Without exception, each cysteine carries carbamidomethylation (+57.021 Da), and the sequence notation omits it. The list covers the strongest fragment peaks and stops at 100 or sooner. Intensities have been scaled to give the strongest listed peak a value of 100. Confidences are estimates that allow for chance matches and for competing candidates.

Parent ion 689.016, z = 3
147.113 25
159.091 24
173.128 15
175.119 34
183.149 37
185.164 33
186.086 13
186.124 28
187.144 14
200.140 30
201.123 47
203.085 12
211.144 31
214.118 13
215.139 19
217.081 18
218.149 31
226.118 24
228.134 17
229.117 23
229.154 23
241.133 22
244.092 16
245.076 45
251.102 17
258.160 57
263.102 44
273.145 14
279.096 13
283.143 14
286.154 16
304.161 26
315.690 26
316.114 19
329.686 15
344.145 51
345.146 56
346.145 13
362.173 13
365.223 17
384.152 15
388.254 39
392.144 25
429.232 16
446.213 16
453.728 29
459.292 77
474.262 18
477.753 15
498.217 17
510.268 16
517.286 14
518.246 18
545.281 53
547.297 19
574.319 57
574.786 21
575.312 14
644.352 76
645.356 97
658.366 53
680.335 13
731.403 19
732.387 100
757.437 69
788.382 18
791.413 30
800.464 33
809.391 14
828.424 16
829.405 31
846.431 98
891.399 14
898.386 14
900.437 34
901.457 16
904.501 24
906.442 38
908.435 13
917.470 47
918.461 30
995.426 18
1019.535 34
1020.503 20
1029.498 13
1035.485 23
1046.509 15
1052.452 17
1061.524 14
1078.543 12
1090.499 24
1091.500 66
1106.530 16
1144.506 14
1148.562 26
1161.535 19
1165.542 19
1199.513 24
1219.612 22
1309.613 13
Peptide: unassigned
Observed mass: 2064.026 Da

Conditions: Sample origin: Phormidium sp. OSCR. Stable isotope probing with 13C-bicarbonate combined with metaproteomics was used to follow carbon transfer from the cyanobacterium Candidatus Phormidium alkaliphilum to heterotrophic members of an alkaliphilic soda-lake consortium. Cultures from a stirred photobioreactor received 2% 13C bicarbonate under a 16:8 h light:dark cycle. Samples were taken initially and at the end of each day and night over two days. The sample: material: cell pellet; treatment: 13C-bicarbonate (2% 13C); setting: stirred photobioreactor, 16:8 h light:dark. The digesting enzyme was trypsin. Fragmentation: HCD; instrument: Q Exactive.